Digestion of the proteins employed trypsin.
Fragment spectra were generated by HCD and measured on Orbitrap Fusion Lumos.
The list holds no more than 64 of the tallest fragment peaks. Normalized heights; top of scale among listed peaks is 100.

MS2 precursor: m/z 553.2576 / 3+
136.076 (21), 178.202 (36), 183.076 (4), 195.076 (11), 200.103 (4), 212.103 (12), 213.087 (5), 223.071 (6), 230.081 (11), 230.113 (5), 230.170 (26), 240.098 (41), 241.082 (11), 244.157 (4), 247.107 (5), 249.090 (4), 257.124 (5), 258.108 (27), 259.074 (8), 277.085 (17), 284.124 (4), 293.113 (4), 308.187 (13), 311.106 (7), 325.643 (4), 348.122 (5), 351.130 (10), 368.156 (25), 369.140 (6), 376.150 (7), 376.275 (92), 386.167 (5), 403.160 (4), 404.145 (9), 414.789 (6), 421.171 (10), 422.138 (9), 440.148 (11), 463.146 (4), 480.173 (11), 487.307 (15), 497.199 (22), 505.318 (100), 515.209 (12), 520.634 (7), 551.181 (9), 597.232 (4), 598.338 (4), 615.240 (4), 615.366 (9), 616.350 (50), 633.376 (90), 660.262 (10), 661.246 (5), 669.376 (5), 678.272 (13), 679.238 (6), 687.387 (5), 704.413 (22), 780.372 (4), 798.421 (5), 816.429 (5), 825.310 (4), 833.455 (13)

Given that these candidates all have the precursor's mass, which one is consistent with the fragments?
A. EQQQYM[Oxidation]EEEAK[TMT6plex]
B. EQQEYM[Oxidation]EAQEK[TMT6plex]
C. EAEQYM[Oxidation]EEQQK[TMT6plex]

EQQEYM[Oxidation]EAQEK[TMT6plex], option B. Matched b and y ions stand at 3 for A, 10 for B and 1 for C.

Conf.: firm, 99%
Fragment annotation:
mz,ion
136.076,imm Y
200.103,int. AQ
230.113,a(2)
230.170,cleaved tag
240.098,b(2)-H2O
241.082,b(2)-NH3
244.157,y(2)-H2O²⁺
249.090,int. M[Oxidation]E-CO
257.124,int. QQ
258.108,b(2)
259.074,int. M[Oxidation]E-H2O
277.085,int. M[Oxidation]E
293.113,int. EY
308.187,y(3)-H2O²⁺
311.106,int. YM[Oxidation]
348.122,int. M[Oxidation]EA
368.156,b(3)-H2O
369.140,b(3)-NH3
376.275,y(1)
386.167,b(3)
403.160,int. QEY-H2O
421.171,int. QEY
422.138,int. EYM[Oxidation]-H2O
440.148,int. EYM[Oxidation]
487.307,y(2)-H2O
497.199,b(4)-H2O
505.318,y(2)
515.209,b(4)
615.366,y(3)-H2O
616.350,y(3)-NH3
633.376,y(3)
660.262,b(5)-H2O
661.246,b(5)-NH3
678.272,b(5)
687.387,y(4)-NH3
704.413,y(4)
816.429,y(5)-NH3
825.310,b(6)
833.455,y(5)